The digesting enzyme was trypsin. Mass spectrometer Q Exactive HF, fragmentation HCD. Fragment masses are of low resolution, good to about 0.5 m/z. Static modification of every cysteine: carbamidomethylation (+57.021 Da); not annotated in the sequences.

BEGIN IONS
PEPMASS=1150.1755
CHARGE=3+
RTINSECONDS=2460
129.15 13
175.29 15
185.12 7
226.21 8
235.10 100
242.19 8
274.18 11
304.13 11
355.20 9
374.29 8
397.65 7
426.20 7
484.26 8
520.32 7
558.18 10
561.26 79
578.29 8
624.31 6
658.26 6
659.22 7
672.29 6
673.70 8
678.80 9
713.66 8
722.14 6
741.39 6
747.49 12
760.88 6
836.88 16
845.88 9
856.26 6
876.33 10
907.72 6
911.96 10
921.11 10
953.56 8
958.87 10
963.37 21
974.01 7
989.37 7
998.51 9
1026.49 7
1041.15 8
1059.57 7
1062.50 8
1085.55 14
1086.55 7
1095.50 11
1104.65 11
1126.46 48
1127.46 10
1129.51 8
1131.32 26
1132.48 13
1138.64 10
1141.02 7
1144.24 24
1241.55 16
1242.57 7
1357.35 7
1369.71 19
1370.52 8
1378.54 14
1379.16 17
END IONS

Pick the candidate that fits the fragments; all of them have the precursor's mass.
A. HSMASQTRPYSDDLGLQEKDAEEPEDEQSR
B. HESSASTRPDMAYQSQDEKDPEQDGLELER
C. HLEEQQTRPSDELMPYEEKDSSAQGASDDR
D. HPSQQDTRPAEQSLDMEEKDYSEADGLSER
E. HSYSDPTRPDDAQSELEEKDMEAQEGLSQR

Answer: D

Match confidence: 0.99
Assignments: 175.29 y_1; 304.13 y_2; 561.26 y_5; 747.49 y_7; 876.33 y_8; 963.37 y_9; 1126.46 y_10; 1241.55 y_11; 235.10 b_2; 578.29 b_5; 397.65 b_7++; 624.31 b_11++; 845.88 b_15++; 658.26 y_6-H2O; 659.22 y_6-NH3; 836.88 b_15-H2O++; 1095.50 b_19-H2O++; 1104.65 b_19++ or y_29+++; 1369.71 y_12 or y_24-H2O++; 1144.24 precursor-H2O+++; 1127.46 y_10 iso1; 1242.57 y_11 iso1